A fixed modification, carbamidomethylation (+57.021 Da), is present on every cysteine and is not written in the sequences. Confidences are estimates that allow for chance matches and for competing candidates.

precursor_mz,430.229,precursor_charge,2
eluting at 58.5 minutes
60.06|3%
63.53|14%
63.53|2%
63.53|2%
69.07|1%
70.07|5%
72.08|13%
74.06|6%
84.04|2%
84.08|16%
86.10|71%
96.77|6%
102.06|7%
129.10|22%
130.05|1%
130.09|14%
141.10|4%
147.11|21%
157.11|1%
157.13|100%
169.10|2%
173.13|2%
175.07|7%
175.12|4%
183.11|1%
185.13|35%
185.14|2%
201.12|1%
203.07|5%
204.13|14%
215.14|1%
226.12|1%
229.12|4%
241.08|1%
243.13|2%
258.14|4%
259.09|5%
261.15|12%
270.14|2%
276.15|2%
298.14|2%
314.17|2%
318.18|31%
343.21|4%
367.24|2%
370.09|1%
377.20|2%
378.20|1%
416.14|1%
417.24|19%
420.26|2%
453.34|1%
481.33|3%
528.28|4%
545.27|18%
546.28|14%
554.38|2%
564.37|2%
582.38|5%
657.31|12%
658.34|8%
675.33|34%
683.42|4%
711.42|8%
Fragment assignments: none made
Candidates: not identified
Observed mass: 858.443 Da

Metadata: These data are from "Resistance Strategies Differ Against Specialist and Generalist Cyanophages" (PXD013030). Sample conditions: organism: Synechococcus; treatment: cyanophage infection. Cleaved with trypsin. Instrument and fragmentation method: Q Exactive, HCD.